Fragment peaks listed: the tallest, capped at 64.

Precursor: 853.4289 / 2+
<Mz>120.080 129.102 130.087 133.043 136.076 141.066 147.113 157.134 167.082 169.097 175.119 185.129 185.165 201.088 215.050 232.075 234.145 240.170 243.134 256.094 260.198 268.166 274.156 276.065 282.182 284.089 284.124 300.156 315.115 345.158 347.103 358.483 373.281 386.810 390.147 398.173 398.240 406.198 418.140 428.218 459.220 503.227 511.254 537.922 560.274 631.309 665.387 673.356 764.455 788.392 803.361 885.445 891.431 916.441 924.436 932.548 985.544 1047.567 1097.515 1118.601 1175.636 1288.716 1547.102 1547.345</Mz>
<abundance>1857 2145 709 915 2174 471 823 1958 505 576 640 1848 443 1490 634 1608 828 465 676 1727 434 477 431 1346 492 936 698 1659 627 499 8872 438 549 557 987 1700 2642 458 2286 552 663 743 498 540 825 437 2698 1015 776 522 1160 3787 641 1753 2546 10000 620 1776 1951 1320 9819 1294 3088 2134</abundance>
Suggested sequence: AC[+57.0215]DALGADPAVYELLK, secure, 99%
PTMs: carbamidomethylation on C2; Monoisotopic mass: 1704.8393 Da; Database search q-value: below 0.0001; Residues whose order the peaks leave open: A1-C2, P9-A10, Y12-E13
Assignments:
129.102 y1-H2O
130.087 y1-NH3
133.043 immonium C(cam)
136.076 immonium Y
147.113 y1
157.134 AL-CO internal
169.097 PA internal
185.129 AL internal
232.075 b2
243.134 EL internal
260.198 y2
268.166 PAV internal
276.065 C[+57.0215]D internal
284.124 ADP internal
300.156 DAL internal
347.103 b3
373.281 y3
390.147 a4
406.198 YEL internal
418.140 b4
560.274 PAVYE internal
665.387 y5
673.356 PAVYEL internal
764.455 y6
932.548 y8
1047.567 y9
1118.601 y10
1175.636 y11
1288.716 y12

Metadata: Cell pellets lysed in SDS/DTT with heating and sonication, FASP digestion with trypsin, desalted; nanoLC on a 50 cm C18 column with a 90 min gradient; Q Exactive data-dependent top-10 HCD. Digestion was done with trypsin. The spectra were recorded on Q Exactive.